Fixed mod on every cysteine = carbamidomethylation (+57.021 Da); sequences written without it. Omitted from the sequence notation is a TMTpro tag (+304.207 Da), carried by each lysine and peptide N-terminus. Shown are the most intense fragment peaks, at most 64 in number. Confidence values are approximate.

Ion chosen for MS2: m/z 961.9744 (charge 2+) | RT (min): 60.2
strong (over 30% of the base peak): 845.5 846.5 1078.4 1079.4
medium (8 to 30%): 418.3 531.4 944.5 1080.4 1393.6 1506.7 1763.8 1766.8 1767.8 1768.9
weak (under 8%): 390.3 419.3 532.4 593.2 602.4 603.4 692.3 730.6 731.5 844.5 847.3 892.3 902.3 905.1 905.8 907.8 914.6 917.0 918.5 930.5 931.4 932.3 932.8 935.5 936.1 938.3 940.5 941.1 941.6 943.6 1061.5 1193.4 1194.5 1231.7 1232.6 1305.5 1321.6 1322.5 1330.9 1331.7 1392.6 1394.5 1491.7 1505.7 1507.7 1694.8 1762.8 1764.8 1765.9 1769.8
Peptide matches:
- LIAQDPCEVCGGSGR [0.99]
Mass error: +1.7 ppm
Share of listed intensity explained: 34%
Bond coverage: 7 of 14
Neutral mass: 1921.934 Da
Peptide ends: one end was not made by the enzyme
Order not shown by the fragments: P6-E8, C10-R15
Ions assigned:
390.3  a(1)
418.3  b(1)
419.3  b(1) isotope
531.4  b(2)
532.4  b(2) isotope
593.2  y(6)
602.4  b(3)
603.4  b(3) isotope
692.3  y(7)
730.6  b(4)
845.5  b(5)
914.6  a(6)
1061.5  y(10)-17
1078.4  y(10)
1193.4  y(11)
1231.7  b(8)
1321.6  y(12)
1392.6  y(13)
1505.7  y(14)

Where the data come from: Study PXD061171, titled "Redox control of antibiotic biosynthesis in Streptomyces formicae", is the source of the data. Organism: Streptomyces formicae. Experimental condition: material: whole-cell biomass; medium: SFM agar; time: 5 days growth. The protease here was trypsin. Fragment spectra were generated by CID and measured on Orbitrap Eclipse. Fragment tolerance: 0.5 m/z.